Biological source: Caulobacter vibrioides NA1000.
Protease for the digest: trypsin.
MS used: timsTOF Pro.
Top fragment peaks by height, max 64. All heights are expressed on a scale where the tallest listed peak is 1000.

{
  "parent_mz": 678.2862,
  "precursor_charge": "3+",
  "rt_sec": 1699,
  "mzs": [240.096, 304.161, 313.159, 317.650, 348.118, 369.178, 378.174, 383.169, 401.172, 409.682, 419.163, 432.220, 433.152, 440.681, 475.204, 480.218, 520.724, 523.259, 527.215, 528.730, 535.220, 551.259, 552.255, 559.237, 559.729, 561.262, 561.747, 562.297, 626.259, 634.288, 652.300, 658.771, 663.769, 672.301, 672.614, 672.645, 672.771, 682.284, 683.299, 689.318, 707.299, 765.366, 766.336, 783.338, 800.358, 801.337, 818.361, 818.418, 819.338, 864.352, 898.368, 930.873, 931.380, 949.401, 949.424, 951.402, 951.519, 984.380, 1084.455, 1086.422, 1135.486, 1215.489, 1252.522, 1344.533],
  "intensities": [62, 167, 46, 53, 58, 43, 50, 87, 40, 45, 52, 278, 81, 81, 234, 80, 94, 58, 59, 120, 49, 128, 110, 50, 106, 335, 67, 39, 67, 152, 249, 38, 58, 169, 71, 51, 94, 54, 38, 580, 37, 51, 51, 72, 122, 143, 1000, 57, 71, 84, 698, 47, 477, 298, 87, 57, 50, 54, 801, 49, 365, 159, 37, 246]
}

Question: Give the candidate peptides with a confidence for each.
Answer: VHDGAATMDWMEQEQER
Conf.: 99%

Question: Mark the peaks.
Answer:
818.361	y6
1084.455	b10
898.368	b9
689.318	y5
931.380	y7-H2O
1135.486	y8
561.262	y4
949.401	y7
432.220	y3
652.300	b7
1344.533	b12
475.204	y7++
672.301	y5-NH3
304.161	y2
1215.489	b11
634.288	b7-H2O
551.259	b6
800.358	y6-H2O
559.729	y8-NH3++
672.771	b12++
383.169	b8-H2O++
433.152	internal-MDW
440.681	b9-H2O++
480.218	b5
783.338	b8
672.614	precursor-NH3+++
523.259	a6
663.769	b12-H2O++
682.284	y10-H2O++
317.650	b7-H2O++
559.237	y8-H2O++
409.682	y6++
401.172	y6-NH3++

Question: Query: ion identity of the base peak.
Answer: At m/z 818.361 the ion is y6, which denotes the last 6 residues (EQEQER), charge 1+.

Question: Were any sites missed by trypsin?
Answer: None present.